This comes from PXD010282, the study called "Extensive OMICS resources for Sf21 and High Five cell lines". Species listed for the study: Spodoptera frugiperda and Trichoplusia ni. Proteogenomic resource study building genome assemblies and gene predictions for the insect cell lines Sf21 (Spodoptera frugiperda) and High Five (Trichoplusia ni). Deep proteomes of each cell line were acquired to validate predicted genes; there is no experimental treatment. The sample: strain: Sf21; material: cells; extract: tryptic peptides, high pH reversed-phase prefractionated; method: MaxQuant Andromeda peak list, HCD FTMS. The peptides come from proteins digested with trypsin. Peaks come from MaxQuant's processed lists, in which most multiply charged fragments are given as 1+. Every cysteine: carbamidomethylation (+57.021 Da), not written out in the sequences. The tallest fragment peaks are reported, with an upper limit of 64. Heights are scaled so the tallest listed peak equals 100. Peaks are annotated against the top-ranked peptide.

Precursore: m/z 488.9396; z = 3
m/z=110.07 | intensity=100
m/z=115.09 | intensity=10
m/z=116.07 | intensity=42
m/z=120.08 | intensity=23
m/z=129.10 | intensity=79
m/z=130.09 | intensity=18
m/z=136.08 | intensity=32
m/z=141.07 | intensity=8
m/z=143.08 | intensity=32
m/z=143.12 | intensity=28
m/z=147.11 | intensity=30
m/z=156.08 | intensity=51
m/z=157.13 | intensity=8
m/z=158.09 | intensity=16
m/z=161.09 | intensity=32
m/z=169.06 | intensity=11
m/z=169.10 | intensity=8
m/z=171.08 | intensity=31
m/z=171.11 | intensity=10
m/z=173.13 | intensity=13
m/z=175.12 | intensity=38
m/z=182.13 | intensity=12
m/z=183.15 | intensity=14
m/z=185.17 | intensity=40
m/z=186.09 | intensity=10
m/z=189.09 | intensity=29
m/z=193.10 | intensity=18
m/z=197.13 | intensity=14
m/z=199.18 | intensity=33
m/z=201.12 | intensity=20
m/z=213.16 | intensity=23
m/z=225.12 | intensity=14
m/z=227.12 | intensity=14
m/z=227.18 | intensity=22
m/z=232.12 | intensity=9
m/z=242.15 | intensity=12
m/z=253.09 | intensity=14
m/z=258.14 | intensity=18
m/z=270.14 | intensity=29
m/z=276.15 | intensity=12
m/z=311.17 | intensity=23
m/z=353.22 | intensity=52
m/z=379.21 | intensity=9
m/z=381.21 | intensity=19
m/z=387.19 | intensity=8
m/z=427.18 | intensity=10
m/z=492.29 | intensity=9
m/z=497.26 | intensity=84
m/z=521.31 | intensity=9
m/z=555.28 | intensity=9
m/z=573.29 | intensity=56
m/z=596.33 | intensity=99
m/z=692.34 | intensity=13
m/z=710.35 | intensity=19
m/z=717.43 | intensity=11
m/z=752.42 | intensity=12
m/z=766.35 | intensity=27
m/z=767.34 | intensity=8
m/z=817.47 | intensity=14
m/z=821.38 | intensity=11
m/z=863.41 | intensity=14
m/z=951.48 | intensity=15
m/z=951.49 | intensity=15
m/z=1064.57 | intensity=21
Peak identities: H immonium 110.07, y1-H2O 129.10, y1-NH3 130.09, y1 147.11, a2 161.09, b2-H2O 171.08, b2 189.09, y2-H2O 258.14, b3-H2O 270.14, y2 276.15, internal LQH 379.21, y3-H2O 387.19, internal PAEE 427.18, internal LLQH 492.29, y5-H2O 555.28, y5 573.29, y6-H2O 692.34, y6 710.35, y7-NH3 821.38, y8 951.49, y9 1064.57
Proposed peptides:
1. STVILLQHPAEEK, probability 0.99
Modified residues: none
Molecular formula: C65H109N17O21
Calculated monoisotopic mass: 1463.7984 Da
Precursor error: -1.0 ppm
Backbone bonds with an ion: 7 of 12
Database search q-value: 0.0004
Stretches of unproven order: S1-T2, V3-I4, L6-Q7, P9-E11